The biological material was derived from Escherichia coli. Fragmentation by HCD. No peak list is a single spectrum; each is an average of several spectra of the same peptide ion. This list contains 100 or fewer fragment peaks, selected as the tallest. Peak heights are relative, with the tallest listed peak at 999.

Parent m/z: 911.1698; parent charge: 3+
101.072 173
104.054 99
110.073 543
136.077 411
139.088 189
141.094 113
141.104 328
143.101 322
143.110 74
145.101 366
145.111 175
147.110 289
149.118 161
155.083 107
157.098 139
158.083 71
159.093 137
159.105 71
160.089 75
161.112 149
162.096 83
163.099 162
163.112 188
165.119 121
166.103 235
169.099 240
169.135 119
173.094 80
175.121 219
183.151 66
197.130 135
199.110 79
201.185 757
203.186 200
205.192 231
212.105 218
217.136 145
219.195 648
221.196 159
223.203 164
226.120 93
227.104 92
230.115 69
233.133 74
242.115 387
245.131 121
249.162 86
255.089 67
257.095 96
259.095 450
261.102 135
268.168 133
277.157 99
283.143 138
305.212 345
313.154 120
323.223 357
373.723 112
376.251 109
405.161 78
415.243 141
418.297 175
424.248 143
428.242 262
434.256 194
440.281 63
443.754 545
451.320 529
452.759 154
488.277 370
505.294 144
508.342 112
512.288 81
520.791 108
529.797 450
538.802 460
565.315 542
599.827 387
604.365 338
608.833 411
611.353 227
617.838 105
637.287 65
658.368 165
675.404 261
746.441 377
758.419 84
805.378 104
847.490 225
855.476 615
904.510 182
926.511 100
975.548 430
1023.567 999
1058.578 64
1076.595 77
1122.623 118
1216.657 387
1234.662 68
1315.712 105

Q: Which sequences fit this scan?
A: (+304.21)-EAVAATGATASVIYVPAPFC(+57.02)K(+304.21)
Estimated probability: 99%
Next best: none

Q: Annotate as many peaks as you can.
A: 136.077 (Imm-Y), 212.105 (int. ATG-H2O), 230.115 (int. ATG), 268.168 (int. VPA), 305.212 (intact tag), 405.161 (int. PFC(+57.02)), 428.242 (y4^2+), 434.256 (b1), 451.320 (y1), 505.294 (b2), 512.288 (y6^2+), 604.365 (b3), 611.353 (y2), 675.404 (b4), 746.441 (b5), 758.419 (y3), 847.490 (b6), 855.476 (y4), 904.510 (b7), 926.511 (y5), 975.548 (b8), 1023.567 (y6), 1058.578 (b9-H2O), 1076.595 (b9), 1122.623 (y7), 1216.657 (b11-H2O), 1234.662 (b11), 1315.712 (b12-H2O)

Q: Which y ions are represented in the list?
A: y1, y2, y3, y4, y5, y6 and y7.

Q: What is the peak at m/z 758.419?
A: m/z 758.419: y3, the last 3 residues (FCK), charge 1+.

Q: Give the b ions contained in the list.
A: b1, b2, b3, b4, b5, b6, b7, b8, b9 and b11.